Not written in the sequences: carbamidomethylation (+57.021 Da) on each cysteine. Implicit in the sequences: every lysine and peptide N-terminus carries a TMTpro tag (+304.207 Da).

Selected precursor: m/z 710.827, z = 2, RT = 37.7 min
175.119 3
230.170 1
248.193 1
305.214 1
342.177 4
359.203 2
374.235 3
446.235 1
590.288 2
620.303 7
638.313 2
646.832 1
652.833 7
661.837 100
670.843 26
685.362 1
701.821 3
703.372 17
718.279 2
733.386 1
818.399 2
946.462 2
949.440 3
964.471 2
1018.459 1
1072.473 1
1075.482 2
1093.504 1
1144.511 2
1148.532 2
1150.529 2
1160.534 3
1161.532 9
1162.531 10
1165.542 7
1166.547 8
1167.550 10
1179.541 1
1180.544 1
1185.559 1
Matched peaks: y1 175.119, tag ion 305.214, y3-NH3 342.177, y3 359.203, y4 446.235, y6 590.288, b3-H3PO4 620.303, parent-H3PO4^2 661.837, y7-H2O 685.362, parent-H2O^2 701.821, y7 703.372, b3 718.279, b4-H3PO4 733.386, y8 818.399, y9 949.440, b7-H3PO4 964.471
Sequence: S[+79.9663]MDLGSSPSR (0.99)
Modified residues: phosphorylation on S1; Monoisotopic mass: 1419.6390 Da; From protein: Isoform 5 of Partitioning defective 3 homolog (PARD3, Q8TEW0-5); Location: 792-801; Protein's organism: Homo sapiens; Measured neutral mass: 1419.639 Da; Order not fixed by the main ion series: G5-S6, P8-S9

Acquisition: The sample originates from Homo sapiens. Conditions of this sample: run type: fraction series; extract: Fe-NTA phosphopeptide enrichment; fraction: 9. Digest: trypsin. Instrument = Orbitrap Ascend; fragmentation = HCD.